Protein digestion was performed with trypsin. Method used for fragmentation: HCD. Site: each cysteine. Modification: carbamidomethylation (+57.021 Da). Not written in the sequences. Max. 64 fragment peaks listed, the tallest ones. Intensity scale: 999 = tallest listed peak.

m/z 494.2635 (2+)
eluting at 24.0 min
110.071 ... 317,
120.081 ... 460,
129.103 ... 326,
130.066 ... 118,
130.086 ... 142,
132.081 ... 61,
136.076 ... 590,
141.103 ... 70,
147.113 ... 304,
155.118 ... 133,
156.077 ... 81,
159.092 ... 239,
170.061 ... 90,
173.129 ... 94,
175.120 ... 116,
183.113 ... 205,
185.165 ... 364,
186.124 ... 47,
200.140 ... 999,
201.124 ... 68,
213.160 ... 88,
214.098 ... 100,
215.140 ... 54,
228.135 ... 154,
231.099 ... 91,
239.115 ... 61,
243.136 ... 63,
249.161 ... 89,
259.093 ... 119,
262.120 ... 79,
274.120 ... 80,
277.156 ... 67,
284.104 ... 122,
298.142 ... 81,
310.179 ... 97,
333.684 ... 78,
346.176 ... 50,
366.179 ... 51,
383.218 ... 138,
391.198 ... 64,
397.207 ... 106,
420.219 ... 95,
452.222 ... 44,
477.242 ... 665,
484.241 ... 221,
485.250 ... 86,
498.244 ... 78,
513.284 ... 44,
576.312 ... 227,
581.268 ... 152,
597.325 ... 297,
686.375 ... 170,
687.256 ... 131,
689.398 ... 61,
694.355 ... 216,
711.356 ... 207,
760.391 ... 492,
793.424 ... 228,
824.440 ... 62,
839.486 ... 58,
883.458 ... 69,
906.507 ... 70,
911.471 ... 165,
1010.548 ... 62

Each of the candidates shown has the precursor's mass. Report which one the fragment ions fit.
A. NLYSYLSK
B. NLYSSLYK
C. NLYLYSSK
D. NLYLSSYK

D
For the b and y ions, the match counts are 5 for A, 6 for B, 6 for C and 8 for D.

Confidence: 99%
Annotated peaks: {"200.140": "a2+", "136.076": "imm Y", "760.391": "y6+", "129.103": "y1-H2O+", "147.113": "y1+", "597.325": "y5+", "484.241": "y4+", "228.135": "b2+", "130.086": "y1-NH3+", "397.207": "y3+", "310.179": "y2+", "391.198": "b3+"}